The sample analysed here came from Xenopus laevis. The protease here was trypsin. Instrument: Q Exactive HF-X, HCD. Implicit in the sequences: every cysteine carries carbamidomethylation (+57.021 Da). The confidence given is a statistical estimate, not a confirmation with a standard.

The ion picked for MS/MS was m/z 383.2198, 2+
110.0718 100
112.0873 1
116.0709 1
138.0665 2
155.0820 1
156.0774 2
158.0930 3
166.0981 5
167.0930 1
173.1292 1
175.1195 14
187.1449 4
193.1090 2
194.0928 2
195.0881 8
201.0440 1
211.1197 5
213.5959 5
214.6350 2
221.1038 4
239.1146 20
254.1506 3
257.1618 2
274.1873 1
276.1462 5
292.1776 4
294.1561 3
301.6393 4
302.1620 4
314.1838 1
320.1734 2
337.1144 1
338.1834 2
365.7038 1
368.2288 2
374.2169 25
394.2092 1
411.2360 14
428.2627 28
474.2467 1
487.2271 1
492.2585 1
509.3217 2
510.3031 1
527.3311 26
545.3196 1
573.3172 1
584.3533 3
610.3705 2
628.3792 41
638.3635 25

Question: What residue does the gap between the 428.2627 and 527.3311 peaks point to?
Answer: The step is 99.0684; valine (V) has residue mass 99.0684 and matches it.

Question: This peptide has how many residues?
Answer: It has 7 residues.

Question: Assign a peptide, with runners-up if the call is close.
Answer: HTVPGVR (0.90)

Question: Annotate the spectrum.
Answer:
- imm. H, 110.0718
- imm. R-NH3, 112.0873
- int. PG, 155.0820
- y1-NH3, 158.0930
- y1, 175.1195
- a2, 211.1197
- y4++, 214.6350
- b2-H2O, 221.1038
- b2, 239.1146
- int. VPG, 254.1506
- y2-NH3, 257.1618
- y2, 274.1873
- y3-NH3, 314.1838
- b3-H2O, 320.1734
- b3, 338.1834
- prec-H2O++, 374.2169
- y4-NH3, 411.2360
- y4, 428.2627
- b5-H2O, 474.2467
- b5, 492.2585
- y5-NH3, 510.3031
- y5, 527.3311
- b6-H2O, 573.3172
- y6-H2O, 610.3705
- y6, 628.3792

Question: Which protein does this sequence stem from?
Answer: Hyaluronan and proteoglycan link protein 1 (hapln1.S, A0A1L8HR98), residues 228 to 234 (not unique: other genes encoding it, 2).

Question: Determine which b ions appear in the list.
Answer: b2, b3 and b5.

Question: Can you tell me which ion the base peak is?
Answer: The identity of the m/z 110.0718 peak is imm. H: the immonium ion of histidine.

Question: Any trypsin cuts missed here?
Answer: No missed cleavages.